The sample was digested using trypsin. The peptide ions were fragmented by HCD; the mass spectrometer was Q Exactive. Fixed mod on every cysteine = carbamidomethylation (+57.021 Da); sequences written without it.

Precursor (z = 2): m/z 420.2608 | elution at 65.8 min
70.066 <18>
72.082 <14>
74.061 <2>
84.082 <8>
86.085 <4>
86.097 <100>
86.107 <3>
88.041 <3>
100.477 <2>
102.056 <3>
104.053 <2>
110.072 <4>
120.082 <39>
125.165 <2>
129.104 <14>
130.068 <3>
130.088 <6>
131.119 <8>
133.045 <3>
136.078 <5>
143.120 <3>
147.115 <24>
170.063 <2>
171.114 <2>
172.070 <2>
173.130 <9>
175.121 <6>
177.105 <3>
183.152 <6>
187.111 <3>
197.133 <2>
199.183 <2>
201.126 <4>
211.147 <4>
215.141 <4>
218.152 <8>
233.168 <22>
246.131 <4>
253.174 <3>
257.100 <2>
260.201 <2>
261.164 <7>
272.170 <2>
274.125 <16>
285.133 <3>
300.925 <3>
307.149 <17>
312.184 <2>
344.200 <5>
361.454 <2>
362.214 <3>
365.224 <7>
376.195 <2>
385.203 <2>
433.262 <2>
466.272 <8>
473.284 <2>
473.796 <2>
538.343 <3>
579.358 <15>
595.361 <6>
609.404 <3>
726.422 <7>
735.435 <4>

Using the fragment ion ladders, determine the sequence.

With a charge of 2+, the precursor at m/z 420.2608 amounts to 838.507 Da as a neutral molecule.

Take water plus a proton (19.018) as the start and read the y series from the C-terminus:
y1 147.115: +128.097 = K
y2 218.152: +71.037 = A
y3 365.224: +147.072 = F
y4 466.272: +101.048 = T
y5 579.358: +113.086 = L/I
y6 726.422: +147.064 = F
MH+ exceeds the last y ion by 113.09, corresponding to L/I

Match: LFLTFAK, calculated mass 838.495 Da. Note that the steps do not separate L from I.

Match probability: 99%
Peak assignments:
74.061 → imm(T)
84.082 → imm(K-NH3)
86.097 → imm(L/I)
120.082 → imm(F)
129.104 → y1-H2O
130.088 → y1-NH3
147.115 → y1
197.133 → internal LT-H2O
201.126 → y2-NH3
215.141 → internal LT
218.152 → y2
233.168 → a2
261.164 → b2
344.200 → internal FLT-H2O
362.214 → internal FLT
365.224 → y3
466.272 → y4
579.358 → y5
726.422 → y6